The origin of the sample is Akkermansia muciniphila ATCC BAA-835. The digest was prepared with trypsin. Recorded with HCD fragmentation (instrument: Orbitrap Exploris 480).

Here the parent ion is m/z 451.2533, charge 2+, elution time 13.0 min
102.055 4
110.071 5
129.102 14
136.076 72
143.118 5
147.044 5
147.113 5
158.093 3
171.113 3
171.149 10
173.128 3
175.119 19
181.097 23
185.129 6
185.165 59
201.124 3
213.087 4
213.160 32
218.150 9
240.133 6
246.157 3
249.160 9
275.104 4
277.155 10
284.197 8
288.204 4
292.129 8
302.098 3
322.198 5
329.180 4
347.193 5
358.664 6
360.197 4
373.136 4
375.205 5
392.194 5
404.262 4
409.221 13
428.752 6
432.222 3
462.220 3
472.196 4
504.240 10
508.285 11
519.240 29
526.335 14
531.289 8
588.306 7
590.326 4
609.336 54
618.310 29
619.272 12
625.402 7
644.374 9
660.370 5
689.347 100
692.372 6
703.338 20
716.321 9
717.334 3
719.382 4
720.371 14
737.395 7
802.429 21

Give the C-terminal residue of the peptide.
Lysine, symbol K.

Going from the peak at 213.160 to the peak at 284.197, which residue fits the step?
The step is 71.037; alanine (A) has residue mass 71.037 and matches it.

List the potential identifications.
{"VLAVGDEAK": "almost certain, 99%"}

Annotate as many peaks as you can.
immonium E 102.055
y1-18 129.102
y1 147.113
a2 185.165
y2-17 201.124
b2 213.160
y2 218.150
b3 284.197
int GDE 302.098
y3-18 329.180
y3 347.193
int GDEA 373.136
y4 462.220
y5 519.240
y6 618.310
y7 689.347
y8 802.429

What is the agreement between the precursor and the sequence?
From the calculated m/z, 451.2531, an error of +0.4 ppm follows.